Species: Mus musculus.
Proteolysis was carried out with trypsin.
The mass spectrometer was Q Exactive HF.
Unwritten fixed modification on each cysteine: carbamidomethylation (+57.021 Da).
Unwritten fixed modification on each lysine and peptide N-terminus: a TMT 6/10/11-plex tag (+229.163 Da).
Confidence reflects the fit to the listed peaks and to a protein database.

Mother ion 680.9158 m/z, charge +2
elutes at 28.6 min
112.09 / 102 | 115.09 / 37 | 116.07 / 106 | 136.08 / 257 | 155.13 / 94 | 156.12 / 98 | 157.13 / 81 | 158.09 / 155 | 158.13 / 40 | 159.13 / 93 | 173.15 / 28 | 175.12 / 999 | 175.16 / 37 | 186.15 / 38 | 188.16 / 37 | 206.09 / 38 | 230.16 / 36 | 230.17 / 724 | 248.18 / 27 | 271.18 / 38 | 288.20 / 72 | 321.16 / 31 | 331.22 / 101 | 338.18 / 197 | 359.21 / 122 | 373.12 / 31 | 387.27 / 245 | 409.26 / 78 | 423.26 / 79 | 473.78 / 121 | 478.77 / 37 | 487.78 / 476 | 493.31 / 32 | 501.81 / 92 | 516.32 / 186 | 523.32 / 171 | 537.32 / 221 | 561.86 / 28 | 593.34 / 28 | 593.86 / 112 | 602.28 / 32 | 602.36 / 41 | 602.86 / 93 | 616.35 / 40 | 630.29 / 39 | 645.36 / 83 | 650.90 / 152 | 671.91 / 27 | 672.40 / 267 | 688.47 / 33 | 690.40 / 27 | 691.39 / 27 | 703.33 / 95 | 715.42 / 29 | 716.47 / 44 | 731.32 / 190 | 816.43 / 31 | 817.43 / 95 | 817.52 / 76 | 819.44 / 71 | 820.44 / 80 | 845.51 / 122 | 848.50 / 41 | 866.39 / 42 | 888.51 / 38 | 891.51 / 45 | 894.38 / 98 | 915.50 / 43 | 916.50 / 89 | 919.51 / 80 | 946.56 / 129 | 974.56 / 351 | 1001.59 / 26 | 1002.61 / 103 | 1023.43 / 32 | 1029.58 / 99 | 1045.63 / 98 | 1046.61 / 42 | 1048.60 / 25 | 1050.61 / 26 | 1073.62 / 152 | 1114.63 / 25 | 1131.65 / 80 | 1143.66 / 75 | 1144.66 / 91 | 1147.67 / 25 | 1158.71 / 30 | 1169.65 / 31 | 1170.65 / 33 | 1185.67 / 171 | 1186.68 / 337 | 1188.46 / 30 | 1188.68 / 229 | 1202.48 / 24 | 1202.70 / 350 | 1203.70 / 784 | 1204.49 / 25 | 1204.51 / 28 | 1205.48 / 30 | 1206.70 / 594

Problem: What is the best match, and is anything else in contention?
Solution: EKEEVIR (99%)

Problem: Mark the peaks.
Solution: y1 175.12; whole tag 230.17; b4^2+ 487.78; b4 974.56; p-NH3^2+ 672.40; y3 387.27; b5^2+ 537.32; y4 516.32; y1-NH3 158.09; b5 1073.62; a4 946.56; b3 845.51; b1 359.21; b6^2+ 593.86; y6 1002.61; immonium R-NH3 112.09; a1 331.22; a5 1045.63; y6^2+ 501.81; y5 645.36; a3 817.52; y2 288.20; b2 716.47; internal KEE 616.35; y2-NH3 271.18; b4-H2O^2+ 478.77; a2 688.47; internal KEEV 715.42; p-H2O^2+ 671.91

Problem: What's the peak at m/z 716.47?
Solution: m/z 716.47 = b2; the first 2 residues (EK), charge 1+.

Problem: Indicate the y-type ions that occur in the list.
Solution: y1, y2, y3, y4, y5 and y6.